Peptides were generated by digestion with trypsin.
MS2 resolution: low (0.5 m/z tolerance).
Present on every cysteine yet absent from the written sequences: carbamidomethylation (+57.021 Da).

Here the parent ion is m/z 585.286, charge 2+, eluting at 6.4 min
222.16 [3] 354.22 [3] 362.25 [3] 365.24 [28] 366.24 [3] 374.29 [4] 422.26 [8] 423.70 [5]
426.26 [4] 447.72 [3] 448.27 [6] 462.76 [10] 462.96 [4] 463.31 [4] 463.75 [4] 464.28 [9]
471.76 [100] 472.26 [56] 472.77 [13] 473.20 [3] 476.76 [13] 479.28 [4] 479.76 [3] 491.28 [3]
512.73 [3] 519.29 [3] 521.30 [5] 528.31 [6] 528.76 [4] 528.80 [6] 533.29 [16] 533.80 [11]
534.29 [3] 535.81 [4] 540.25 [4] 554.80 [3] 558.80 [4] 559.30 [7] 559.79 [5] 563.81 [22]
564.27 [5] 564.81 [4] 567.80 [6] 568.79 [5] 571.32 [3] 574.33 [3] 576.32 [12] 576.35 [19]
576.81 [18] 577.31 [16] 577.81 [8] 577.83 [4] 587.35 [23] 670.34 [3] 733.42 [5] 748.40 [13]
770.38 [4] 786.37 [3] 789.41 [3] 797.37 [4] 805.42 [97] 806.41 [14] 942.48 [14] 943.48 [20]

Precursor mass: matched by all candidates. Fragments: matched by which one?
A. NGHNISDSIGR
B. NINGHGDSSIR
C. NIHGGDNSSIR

C, NIHGGDNSSIR. Matching the b and y ions to the spectrum gives 3 for A, 7 for B and 12 for C.

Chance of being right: 99%
Ions assigned:
mz,ion
365.24,b3
366.24,b3 M+1
422.26,b4
462.76,y9-H2O(2+)
471.76,y9(2+)
479.28,b5
528.31,y10(2+)
559.30,y5-NH3
748.40,y7
805.42,y8
806.41,y8 M+1
942.48,y9